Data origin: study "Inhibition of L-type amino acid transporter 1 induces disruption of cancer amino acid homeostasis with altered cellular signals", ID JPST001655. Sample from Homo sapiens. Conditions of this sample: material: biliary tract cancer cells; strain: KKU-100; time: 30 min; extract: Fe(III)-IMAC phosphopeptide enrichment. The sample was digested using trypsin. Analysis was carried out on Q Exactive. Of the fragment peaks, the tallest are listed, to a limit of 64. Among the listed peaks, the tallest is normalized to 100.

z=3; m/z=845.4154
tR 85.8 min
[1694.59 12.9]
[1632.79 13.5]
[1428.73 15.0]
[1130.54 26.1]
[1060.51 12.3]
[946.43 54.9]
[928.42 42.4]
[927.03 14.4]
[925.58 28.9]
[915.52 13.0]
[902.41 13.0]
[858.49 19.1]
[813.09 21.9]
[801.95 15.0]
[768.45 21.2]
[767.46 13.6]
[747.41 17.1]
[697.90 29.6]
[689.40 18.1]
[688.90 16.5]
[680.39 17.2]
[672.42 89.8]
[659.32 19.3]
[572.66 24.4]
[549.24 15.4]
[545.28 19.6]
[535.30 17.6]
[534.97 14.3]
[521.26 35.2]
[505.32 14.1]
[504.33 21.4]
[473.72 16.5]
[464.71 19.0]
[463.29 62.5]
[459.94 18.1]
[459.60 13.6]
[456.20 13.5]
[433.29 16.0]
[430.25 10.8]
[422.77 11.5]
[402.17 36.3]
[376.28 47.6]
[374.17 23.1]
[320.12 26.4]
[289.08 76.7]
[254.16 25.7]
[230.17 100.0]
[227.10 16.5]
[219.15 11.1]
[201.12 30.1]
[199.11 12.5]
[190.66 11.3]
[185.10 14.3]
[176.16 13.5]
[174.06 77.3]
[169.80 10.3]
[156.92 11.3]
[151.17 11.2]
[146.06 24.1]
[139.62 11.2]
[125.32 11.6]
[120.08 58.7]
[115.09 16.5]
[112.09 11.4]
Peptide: (ac)-MDLFGDLPEPERS(ph)PRPAAGK(tmt) (firm, 99%)
Modified residues: acetylation on the N-terminus, phosphorylation on S13 and a TMT 6/10/11-plex tag on K20
Formula: C105[13C]4H174N28[15N]O36PS
Monoisotopic mass: 2533.2239 Da
Precursor mass error: +0.2 ppm
Share of listed intensity explained: 50%
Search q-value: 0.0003
Protein: Integrin-linked kinase-associated serine/threonine phosphatase 2C (ILKAP, Q9H0C8)
Residues: 1-20
Species: Homo sapiens
Precursor neutral mass: 2533.224 Da
Fragment matches: y1 (376.28), y2 (433.29), y3 (504.33), y5 (672.42), y7 (925.58), y7 2+ (463.29), b1 (174.06), b2 (289.08), b3 (402.17), b4 (549.24), y11-H3PO4 2+ (688.90), y13-H3PO4 2+ (801.95), y14-H3PO4 2+ (858.49), a1 (146.06), a3 (374.17), internal-FGD (320.12), imm(R-NH3) (112.09), imm(F) (120.08), cleaved tag (230.17), y11-H3PO4 2+ iso1 (689.40)